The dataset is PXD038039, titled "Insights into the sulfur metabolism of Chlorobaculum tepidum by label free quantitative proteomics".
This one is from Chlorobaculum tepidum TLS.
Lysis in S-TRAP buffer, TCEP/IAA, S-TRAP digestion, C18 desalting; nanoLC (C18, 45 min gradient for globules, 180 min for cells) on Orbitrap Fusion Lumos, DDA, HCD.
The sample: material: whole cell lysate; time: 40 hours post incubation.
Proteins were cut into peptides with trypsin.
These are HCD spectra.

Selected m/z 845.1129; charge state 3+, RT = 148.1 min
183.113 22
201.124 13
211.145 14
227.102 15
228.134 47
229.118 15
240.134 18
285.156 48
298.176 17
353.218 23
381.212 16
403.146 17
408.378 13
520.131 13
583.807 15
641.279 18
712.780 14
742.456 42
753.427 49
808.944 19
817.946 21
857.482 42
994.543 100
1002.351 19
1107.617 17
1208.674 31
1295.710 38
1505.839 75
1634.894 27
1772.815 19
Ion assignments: y6 (742.456); y7 (857.482); y8 (994.543); y9 (1107.617); y10 (1208.674); y11 (1295.710); y13 (1505.839); y13^2+ (753.427); y14 (1634.894); y14^2+ (817.946); b2 (228.134); b3 (285.156); y14-18^2+ (808.944); b4-17 (381.212); int. LS-18 (183.113); int. LS (201.124); int. PL (211.145); int. EP (227.102); int. ID (229.118); int. PLS (298.176); int. DTEG (403.146)
Candidate: LNGIDTEGVEPLSTIHDQINVLR, probable, 90%
Modified residues: none | Elemental formula: C109H181N31O38 | Calculated mass: 2532.3184 Da | Protein: Aspartyl/glutamyl-tRNA(Asn/Gln) amidotransferase subunit C (gatC, Q8KBF4) | Measured neutral mass: 2532.317 Da | Residues whose order the peaks leave open: L1-N2, I4-V9, P11-L12, Q18-R23